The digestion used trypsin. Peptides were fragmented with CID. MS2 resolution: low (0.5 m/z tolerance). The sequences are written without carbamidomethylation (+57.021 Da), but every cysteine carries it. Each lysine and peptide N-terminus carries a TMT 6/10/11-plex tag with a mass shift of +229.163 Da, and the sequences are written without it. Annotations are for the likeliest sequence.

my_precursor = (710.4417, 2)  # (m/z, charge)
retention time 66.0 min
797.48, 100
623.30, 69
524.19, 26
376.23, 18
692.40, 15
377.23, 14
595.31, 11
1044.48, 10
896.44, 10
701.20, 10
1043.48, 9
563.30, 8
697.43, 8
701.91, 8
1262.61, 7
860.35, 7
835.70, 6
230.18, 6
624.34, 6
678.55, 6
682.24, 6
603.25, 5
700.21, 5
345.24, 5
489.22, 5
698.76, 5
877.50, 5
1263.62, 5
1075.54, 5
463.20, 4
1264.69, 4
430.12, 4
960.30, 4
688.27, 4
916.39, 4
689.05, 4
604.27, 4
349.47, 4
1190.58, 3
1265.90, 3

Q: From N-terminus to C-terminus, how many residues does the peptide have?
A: Residue count: 8.

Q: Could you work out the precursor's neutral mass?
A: 1418.869 Da, found by subtracting 1.00728 from the m/z and multiplying the difference by 2.

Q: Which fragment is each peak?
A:
ion	m/z
y1 +K	376.23
y2 +I	489.22
y3 +N	603.25
y4 +P	700.21
y5 +P	797.48
y6 +V	896.44
y7 +F	1043.48
b2 +FF	524.19
b3 +V	623.30
b7	1044.48
y4-H2O	682.24
a3	595.31
a4	692.40
p-H2O++	701.20
b3 isotope	624.34

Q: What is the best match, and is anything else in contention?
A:
  FFVPPNIK 0.99